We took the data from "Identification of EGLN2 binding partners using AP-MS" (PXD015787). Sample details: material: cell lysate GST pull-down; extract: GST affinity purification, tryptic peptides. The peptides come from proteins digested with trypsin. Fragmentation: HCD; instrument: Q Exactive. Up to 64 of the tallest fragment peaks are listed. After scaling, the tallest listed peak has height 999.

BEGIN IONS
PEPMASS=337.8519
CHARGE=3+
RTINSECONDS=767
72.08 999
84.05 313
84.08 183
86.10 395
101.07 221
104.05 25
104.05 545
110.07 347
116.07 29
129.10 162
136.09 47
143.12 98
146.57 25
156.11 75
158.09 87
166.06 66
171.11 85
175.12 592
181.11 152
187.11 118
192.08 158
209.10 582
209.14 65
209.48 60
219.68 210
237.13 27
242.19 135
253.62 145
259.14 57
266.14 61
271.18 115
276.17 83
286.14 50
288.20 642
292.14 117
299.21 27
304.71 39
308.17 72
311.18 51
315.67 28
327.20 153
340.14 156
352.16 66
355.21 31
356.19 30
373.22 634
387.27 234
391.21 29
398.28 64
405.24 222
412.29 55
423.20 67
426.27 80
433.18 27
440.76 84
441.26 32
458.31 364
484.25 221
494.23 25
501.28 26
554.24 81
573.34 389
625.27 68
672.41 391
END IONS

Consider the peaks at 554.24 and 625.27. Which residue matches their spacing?
The distance between the peaks is 71.03, which fits the residue mass of alanine (A), 71.04.

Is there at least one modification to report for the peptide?
No reportable modification.

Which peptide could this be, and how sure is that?
MAHVDAVIR
How sure: high

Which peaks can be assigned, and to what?
ion	m/z
imm. V	72.08
imm. L/I	86.10
imm. M	104.05
imm. H	110.07
int(AV-CO)	143.12
y(1)-NH3	158.09
int(AV)	171.11
y(1)	175.12
int(AH-CO)	181.11
int(AH)	209.10
int(HV-CO)	209.14
int(HV)	237.13
y(2)-NH3	271.18
int(VDA)	286.14
y(2)	288.20
int(AHV)	308.17
b(3)	340.14
int(HVD)	352.16
y(3)	387.27
y(7)(2+)	405.24
int(AHVD)	423.20
y(8)(2+)	440.76
y(4)	458.31
b(5)	554.24
y(5)	573.34
b(6)	625.27
y(6)	672.41

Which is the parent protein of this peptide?
Prolyl hydroxylase EGLN2 (EGLN2, Q96KS0), residues 257 to 265.

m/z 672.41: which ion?
m/z 672.41 is assigned as y(6), that is, the last 6 residues (VDAVIR), charge 1+.